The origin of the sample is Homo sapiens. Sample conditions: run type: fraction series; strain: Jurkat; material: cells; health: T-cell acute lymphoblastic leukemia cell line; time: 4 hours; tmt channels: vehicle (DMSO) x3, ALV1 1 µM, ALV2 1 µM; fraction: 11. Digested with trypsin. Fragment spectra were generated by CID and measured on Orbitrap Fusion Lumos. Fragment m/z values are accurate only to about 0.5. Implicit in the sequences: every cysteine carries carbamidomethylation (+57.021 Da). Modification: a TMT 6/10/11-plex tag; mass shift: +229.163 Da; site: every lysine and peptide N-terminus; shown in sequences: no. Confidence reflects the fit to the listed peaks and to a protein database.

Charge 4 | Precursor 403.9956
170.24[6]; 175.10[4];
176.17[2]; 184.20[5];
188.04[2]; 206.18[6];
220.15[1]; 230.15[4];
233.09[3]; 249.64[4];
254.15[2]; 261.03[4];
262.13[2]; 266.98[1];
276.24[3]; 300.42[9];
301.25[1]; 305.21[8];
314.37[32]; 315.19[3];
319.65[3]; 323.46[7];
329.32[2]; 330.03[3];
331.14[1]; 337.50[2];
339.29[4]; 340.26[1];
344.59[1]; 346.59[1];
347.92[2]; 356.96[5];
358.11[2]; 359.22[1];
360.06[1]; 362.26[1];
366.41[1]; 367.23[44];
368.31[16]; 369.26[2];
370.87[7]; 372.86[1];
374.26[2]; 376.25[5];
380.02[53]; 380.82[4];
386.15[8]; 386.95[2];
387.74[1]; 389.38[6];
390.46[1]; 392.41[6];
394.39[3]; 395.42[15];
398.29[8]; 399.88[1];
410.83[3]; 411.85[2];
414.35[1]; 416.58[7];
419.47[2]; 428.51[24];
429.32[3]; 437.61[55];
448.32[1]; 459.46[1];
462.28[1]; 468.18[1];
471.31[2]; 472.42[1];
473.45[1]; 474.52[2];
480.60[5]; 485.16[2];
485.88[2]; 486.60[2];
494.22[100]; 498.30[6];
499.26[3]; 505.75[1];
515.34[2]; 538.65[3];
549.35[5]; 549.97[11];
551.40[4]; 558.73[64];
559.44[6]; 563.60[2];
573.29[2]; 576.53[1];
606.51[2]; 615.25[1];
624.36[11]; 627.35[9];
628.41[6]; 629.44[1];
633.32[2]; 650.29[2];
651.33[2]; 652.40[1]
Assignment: HMEIDIIKR, probability 99%
Mods: only the fixed ones
Elemental formula: C66[13C]8H127N17[15N]2O18S
Calculated monoisotopic mass: 1611.9536 Da
Protein: Vacuolar protein sorting-associated protein 26B (VPS26B, Q4G0F5)
Location: 204-212
What each peak is: 175.10 (y1); 380.02 (y4 2+); 437.61 (y5 2+); 494.22 (y6 2+); 558.73 (y7 2+); 624.36 (y8 2+); 367.23 (b1); 498.30 (b2); 627.35 (b3); 314.37 (b3 2+); 339.29 (a1); 428.51 (b5 2+ or y5-H2O 2+); 499.26 (b2 iso1)